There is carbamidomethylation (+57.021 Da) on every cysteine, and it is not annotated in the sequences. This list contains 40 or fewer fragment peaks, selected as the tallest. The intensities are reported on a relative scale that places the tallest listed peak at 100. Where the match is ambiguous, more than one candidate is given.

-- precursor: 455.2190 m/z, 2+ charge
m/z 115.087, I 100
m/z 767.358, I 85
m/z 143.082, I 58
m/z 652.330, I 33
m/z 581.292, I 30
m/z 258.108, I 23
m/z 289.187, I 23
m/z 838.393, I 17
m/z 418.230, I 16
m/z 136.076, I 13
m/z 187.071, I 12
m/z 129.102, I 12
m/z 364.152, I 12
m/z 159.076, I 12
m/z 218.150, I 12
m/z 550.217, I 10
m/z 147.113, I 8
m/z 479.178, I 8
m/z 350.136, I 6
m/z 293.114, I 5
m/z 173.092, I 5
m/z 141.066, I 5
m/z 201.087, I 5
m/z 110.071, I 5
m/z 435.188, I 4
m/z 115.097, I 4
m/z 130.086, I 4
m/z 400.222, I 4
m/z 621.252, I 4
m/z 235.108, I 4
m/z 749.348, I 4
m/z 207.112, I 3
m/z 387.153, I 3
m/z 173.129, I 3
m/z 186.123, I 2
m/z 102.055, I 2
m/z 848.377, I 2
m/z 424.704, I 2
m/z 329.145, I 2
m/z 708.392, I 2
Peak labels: 147.11 is y1+ +K | 218.15 is y2+ +A | 289.19 is y3+ +A | 418.23 is y4+ +E | 581.29 is y5+ +Y | 652.33 is y6+ +A | 767.36 is y7+ +D | 838.39 is y8+ +A | 143.08 is b2+ +AA | 258.11 is b3+ +D | 329.15 is b4+ +A | 621.25 is b6+ +YE | 129.10 is y1-H2O+ | 130.09 is y1-NH3+ | 400.22 is y4-H2O+ | 749.35 is y7-H2O+ | 115.09 is a2+ | 159.08 is internal-AD-CO | 173.09 is internal-EA-CO | 187.07 is internal-AD | 201.09 is internal-EA | 207.11 is internal-AY-CO | 235.11 is internal-AY | 293.11 is internal-YE | 350.14 is internal-DAY | 364.15 is internal-AYE | 435.19 is internal-AYEA | 479.18 is internal-DAYE | 102.06 is imm E | 136.08 is imm Y
Top hit: AADAYEAAK, 99%
Modifications: none
Formula: C39H60N10O15
Calculated monoisotopic mass: 908.4240 Da
Precursor error: -0.6 ppm
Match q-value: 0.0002
Species: Ramazzottius varieornatus
Precursor neutral mass: 908.423 Da

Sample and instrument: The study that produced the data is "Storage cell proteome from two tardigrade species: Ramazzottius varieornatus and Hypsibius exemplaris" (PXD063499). The study's record names Ramazzottius varieornatus and Hypsibius exemplaris. Experimental condition: material: storage cells; treatment: starved 48 h. Proteins were proteolysed with trypsin. The mass spectrometer used was Orbitrap Exploris 480, with HCD as the fragmentation method.